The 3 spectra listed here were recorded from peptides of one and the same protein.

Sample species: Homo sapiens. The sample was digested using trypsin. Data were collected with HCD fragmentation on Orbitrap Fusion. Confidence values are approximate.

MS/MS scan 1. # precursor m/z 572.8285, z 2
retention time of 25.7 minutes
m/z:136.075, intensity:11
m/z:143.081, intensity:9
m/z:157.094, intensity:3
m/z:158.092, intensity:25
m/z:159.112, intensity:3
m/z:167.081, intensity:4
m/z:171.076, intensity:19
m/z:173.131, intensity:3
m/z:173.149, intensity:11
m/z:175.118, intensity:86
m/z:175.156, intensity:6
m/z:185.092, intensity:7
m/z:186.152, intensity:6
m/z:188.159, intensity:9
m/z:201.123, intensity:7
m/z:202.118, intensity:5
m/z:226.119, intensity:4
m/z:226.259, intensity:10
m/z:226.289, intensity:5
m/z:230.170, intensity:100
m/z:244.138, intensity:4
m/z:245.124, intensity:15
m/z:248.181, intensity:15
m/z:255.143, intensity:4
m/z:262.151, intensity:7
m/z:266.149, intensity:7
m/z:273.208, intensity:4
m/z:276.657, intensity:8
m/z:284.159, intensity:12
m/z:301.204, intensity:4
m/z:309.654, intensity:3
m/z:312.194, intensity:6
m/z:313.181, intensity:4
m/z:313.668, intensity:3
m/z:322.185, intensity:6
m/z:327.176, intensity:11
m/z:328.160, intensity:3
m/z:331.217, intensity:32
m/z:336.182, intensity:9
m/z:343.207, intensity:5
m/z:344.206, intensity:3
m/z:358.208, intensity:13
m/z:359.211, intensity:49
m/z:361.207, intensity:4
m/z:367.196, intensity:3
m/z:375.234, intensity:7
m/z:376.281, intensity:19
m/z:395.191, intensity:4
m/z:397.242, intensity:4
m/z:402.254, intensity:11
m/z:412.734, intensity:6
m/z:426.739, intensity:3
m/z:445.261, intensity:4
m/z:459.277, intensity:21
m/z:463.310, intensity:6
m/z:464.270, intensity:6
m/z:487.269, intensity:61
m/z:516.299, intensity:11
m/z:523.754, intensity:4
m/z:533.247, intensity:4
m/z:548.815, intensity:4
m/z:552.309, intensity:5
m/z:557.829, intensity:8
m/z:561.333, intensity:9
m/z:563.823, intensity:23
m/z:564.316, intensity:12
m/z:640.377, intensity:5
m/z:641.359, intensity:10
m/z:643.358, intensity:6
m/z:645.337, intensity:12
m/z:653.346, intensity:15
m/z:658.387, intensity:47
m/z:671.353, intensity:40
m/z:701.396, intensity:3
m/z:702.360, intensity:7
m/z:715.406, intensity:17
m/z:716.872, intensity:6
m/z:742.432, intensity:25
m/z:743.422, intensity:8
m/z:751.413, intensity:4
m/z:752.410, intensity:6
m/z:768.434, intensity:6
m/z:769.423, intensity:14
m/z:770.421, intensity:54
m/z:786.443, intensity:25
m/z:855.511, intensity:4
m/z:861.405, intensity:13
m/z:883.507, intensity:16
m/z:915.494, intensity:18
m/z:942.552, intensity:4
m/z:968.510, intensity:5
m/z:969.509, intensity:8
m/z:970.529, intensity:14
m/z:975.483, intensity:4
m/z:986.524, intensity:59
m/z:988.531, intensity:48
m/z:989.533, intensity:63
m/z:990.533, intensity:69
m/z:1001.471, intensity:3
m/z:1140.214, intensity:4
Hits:
1. (tmt)-EQPSVLSR [confident]
Peak identities: tag ion 230.170 | y1+ 175.118 | b2+ 487.269 | b5+ 770.421 | b1+ 359.211 | y6+ 658.387 | b4+ 671.353 | a1+ 331.217 | a5+ 742.432 | y7+ 786.443 | y1-NH3+ 158.092 | p-H2O++ 563.823 | a2+ 459.277 | b6+ 883.507 | y2-NH3+ 245.124 | b4-H2O+ 653.346 | y7-NH3+ 769.423 | b7+ 970.529 | y3-NH3+ 358.208 | p-NH3++ 564.316 | internal PSV 284.159 | y6-NH3+ 641.359 | y5+ 561.333 | internal LS 201.123 | y3+ 375.234 | y2+ 262.151 | internal PS 185.092 | internal PSV-H2O 266.149 | a4+ 643.358 | y7-H2O+ 768.434 | b5-H2O+ 752.410 | y6-H2O+ 640.377 | y2-H2O+ 244.138 | internal QP 226.119 | a6+ 855.511 | internal PS-H2O 167.081 | internal PSVL 397.242

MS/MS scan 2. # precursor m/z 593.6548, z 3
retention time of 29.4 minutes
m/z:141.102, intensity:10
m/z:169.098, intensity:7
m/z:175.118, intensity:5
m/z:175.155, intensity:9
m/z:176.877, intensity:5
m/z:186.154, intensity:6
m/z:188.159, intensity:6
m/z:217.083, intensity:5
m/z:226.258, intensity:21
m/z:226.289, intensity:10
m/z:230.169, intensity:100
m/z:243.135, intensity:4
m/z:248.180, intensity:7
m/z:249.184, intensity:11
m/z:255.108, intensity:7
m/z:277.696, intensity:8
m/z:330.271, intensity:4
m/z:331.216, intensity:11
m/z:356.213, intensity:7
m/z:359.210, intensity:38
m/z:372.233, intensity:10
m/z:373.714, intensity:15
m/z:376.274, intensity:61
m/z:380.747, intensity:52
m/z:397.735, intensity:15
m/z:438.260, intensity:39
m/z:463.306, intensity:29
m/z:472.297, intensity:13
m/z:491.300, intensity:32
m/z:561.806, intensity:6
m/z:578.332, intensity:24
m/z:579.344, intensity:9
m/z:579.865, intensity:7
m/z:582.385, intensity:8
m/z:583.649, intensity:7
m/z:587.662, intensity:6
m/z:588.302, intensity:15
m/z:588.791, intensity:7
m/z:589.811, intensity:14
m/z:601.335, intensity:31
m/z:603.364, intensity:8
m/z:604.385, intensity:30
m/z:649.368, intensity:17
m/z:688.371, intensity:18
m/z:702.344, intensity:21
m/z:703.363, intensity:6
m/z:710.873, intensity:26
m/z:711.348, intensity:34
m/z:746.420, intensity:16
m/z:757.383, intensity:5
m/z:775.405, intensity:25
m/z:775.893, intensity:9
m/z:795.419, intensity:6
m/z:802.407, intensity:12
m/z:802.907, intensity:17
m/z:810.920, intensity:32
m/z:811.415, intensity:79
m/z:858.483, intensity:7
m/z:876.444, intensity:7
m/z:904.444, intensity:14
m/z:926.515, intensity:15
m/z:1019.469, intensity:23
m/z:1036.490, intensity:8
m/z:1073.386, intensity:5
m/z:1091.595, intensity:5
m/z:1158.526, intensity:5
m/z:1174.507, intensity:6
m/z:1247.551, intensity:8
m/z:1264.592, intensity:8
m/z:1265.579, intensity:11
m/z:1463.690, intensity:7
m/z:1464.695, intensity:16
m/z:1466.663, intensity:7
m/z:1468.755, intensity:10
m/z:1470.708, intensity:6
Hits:
1. (tmt)-ELESSEDRLDK(tmt) [confident]
Peak identities: tag ion 230.169 | y1+ 376.274 | y4++ 380.747 | y5++ 438.260 | b1+ 359.210 | y2+ 491.300 | b3+ 601.335 | y3+ 604.385 | y10++ 710.873 | b5+ 775.405 | b7+ 1019.469 | b10++ 702.344 | b4+ 688.371 | b6+ 904.444 | y8++ 589.811 | b2+ 472.297 | a1+ 331.216 | y4-NH3++ 372.233 | a6+ 876.444 | y5-NH3+ 858.483 | b5-H2O+ 757.383 | y7+ 1091.595 | b8-NH3+ 1158.526 | internal ES 217.083 | internal LE 243.135

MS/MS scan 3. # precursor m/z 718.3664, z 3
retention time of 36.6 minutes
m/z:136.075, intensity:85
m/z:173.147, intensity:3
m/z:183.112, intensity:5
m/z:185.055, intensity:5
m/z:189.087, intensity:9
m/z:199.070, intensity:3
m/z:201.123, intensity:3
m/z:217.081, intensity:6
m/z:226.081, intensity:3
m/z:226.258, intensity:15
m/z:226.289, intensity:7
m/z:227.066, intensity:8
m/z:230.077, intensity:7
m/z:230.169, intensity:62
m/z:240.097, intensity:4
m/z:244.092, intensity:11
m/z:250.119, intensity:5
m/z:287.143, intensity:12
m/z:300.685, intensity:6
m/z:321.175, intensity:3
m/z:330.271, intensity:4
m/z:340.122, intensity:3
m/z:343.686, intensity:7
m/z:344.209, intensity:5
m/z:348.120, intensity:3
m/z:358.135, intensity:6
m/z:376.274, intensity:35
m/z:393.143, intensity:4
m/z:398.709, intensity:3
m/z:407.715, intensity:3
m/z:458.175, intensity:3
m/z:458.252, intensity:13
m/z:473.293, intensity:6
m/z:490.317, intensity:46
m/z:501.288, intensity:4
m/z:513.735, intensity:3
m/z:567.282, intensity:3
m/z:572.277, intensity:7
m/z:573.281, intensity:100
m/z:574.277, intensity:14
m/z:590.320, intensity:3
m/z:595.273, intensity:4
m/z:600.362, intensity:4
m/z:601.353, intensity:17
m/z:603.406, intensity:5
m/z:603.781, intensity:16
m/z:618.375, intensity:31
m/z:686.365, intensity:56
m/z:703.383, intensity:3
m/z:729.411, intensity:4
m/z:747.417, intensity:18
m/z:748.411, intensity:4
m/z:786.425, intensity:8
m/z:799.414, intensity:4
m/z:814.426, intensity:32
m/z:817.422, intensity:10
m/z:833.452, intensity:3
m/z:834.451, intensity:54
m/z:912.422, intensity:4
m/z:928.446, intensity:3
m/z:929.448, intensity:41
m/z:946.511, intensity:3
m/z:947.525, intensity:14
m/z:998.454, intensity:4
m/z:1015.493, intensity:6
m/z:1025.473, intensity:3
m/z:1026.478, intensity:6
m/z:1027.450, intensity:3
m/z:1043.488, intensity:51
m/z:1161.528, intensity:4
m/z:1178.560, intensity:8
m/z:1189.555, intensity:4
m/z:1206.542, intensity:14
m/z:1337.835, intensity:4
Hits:
1. (tmt)-NNDLQDNYLSEQNK(tmt) [confident]
Peak identities: b3+ 573.281 | Imm-Y 136.075 | tag ion 230.169 | b4+ 686.365 | y5+ 834.451 | b7+ 1043.488 | y2+ 490.317 | b6+ 929.448 | y1+ 376.274 | b5+ 814.426 | y3+ 618.375 | y4+ 747.417 | y3-NH3+ 601.353 | b8+ 1206.542 | y6+ 947.525 | b2+ 458.252 | internal QD 244.092 | y5-NH3+ 817.422 | internal SE-CO 189.087 | a8+ 1178.560 | a5+ 786.425 | internal ND 230.077 | a7+ 1015.493 | y2-NH3+ 473.293 | internal QDN 358.135 | b7-NH3+ 1026.478 | internal SE 217.081 | b1+ 344.209 | internal LS-H2O 183.112 | y3-H2O+ 600.362 | y4-H2O+ 729.411 | b6-NH3+ 912.422 | internal LS 201.123 | internal SE-H2O 199.070 | b7-H2O+ 1025.473

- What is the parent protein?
  Leucine zipper protein 1 (LUZP1, Q86V48).

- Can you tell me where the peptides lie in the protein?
  ELESSEDRLDK (164-174), NNDLQDNYLSEQNK (319-332), EQPSVLSR (469-476).

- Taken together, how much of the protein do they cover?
  They cover 3% of the protein, 33 of its 1076 residues.